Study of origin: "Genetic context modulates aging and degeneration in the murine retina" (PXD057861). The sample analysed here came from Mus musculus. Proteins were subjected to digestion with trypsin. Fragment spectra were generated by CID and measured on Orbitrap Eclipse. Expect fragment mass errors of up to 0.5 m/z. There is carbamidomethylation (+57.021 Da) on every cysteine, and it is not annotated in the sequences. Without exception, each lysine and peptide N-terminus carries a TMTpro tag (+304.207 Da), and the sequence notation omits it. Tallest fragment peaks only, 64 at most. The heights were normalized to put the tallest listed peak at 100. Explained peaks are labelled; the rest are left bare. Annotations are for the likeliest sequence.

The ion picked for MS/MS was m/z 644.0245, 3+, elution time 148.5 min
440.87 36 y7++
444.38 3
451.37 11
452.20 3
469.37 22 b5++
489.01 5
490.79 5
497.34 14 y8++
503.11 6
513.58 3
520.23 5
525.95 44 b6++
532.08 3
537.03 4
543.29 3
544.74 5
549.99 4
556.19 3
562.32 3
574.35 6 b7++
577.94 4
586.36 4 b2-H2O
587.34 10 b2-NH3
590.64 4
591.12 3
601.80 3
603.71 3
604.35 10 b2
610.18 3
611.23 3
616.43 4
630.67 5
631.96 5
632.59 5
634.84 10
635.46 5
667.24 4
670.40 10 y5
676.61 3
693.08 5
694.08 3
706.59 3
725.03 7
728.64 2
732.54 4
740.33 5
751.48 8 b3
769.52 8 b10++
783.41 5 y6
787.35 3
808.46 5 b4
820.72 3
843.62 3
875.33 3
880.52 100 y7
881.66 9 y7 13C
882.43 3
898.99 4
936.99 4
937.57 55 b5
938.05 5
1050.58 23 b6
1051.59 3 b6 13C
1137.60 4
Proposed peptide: WLFGELPLNYFAR
Estimated confidence: 99%
Theoretical neutral mass: 1929.0473 Da | Share of listed intensity explained: 67% | Cleavages seen: 8 of 12 | Stretches of unproven order: W1-L2, N9-Y10, F11-R13